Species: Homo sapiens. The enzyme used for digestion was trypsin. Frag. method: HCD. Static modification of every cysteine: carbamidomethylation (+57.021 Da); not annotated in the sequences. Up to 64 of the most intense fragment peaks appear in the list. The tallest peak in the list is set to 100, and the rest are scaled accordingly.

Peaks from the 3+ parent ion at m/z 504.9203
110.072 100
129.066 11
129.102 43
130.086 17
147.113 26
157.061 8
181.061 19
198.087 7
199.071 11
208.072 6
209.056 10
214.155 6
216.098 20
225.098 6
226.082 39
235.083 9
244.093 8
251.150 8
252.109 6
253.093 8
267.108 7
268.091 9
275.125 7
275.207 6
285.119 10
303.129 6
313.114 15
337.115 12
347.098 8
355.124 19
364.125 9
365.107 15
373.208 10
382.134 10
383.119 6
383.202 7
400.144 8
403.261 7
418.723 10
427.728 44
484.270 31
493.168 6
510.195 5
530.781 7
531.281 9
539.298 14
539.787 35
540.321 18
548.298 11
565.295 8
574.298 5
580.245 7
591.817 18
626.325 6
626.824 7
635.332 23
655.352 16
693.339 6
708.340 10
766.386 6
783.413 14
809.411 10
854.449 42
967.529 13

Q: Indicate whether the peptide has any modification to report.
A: None.

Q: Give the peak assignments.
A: 110.072 = Imm-H, 427.728 = y(7)(2+), 129.102 = y(1)-H2O, 854.449 = y(7), 226.082 = b(2)-H2O, 539.787 = y(9)-NH3(2+), 484.270 = y(8)(2+), 147.113 = y(1), 635.332 = y(11)(2+), 216.098 = a(2), 591.817 = y(10)(2+), 540.321 = y(4), 130.086 = y(1)-NH3, 655.352 = y(5), 313.114 = b(3)-H2O, 783.413 = y(6), 539.298 = y(9)-H2O(2+), 967.529 = y(8), 548.298 = y(9)(2+), 418.723 = y(7)-H2O(2+), 400.144 = b(4)-H2O, 244.093 = b(2), 253.093 = internal DH, 626.824 = y(11)-NH3(2+), 383.202 = y(6)-H2O(2+), 303.129 = a(3), 626.325 = y(11)-H2O(2+), 766.386 = y(6)-NH3, 225.098 = internal DH-CO, 275.207 = y(2)

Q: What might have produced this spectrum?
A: ENSSQIAQDHQKK
Match probability: 99%

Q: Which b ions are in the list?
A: b2.